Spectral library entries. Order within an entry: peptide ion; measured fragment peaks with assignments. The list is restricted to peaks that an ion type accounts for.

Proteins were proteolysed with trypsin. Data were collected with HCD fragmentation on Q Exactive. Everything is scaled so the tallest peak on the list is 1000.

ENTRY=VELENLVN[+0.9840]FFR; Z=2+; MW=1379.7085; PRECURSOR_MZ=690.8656
|m/z|intensity|label|
|---|---|---|
|1282.642|42|y10 iso1|
|1281.637|41|y10|
|1152.607|370|y9|
|1039.521|337|y8|
|1021.514|55|y8-H2O|
|910.478|464|y7|
|796.437|182|y6|
|698.370|78|b6|
|683.352|604|y5|
|681.348|40|b6-NH3|
|666.319|41|y5-NH3|
|584.283|668|y4|
|568.260|104|b5-NH3|
|567.258|44|y4-NH3|
|469.257|512|y3|
|456.243|36|internal ENLV|
|357.177|146|internal LEN|
|342.203|167|b3|
|327.203|40|internal NLV|
|322.187|124|y2|
|244.093|51|internal EN|
|243.134|219|internal EL|
|229.119|1000|b2|
|228.135|79|internal NL|
|225.123|42|internal EL-H2O|
|215.139|145|internal EL-CO|
|201.124|594|a2|
|200.140|52|internal NL-CO|
|175.119|207|y1|
|120.081|182|imm(F)|
|102.056|129|imm(E)|
$$$$
Reliability: 0.99

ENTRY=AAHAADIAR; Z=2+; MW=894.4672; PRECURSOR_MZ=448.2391
|m/z|intensity|label|
|---|---|---|
|616.341|599|y6|
|545.305|336|y5|
|412.722|130|y8++|
|377.204|957|y7++|
|368.197|53|y7-H2O++|
|359.240|187|y3|
|351.177|75|b4|
|316.660|83|b7-H2O++|
|280.140|344|b3|
|262.128|138|b3-H2O|
|258.108|86|internal AAD|
|246.156|216|y2|
|229.131|67|y2-NH3|
|175.119|865|y1|
|158.093|284|y1-NH3|
|143.082|87|b2|
|115.087|143|a2|
|112.087|111|imm(R-NH3)|
|110.072|1000|imm(H)|
|88.040|181|imm(D)|
|86.097|646|imm(L/I)|
$$$$
Reliability: 0.99